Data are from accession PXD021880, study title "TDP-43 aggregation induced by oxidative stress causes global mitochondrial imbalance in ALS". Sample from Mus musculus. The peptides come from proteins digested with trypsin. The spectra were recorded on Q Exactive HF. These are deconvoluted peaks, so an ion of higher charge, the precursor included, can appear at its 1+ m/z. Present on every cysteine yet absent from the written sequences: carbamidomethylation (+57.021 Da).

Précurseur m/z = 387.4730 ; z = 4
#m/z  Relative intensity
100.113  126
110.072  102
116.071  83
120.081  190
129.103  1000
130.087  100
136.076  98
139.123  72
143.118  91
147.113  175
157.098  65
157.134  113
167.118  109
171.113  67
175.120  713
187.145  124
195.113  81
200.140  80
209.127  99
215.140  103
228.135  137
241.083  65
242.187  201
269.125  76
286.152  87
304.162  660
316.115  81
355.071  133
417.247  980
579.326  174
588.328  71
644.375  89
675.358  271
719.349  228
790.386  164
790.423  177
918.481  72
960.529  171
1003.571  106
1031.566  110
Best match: IKAPQDHIGAVLER [confident]
Modified residues: none; Calculated monoisotopic mass: 1545.8627 Da; Cleavages seen: 8 of 13; Source protein: Nucleolar GTP-binding protein 2 (Gnl2, Q99LH1); Species: Mus musculus; Precursor neutral mass: 1545.863 Da; Residues whose order the peaks leave open: I1-K2, A3-H7
Ions assigned: immonium H = 110.072, int(IG-CO) = 143.118, int(IG) = 171.113, y1 = 175.120, int(KA) = 200.140, y3++ = 209.127, int(GAV) = 228.135, b2 = 242.187, y2-H2O = 286.152, y2 = 304.162, y3 = 417.247, y6 = 644.375, b7 = 790.423, b9 = 960.529, a10 = 1003.571, b10 = 1031.566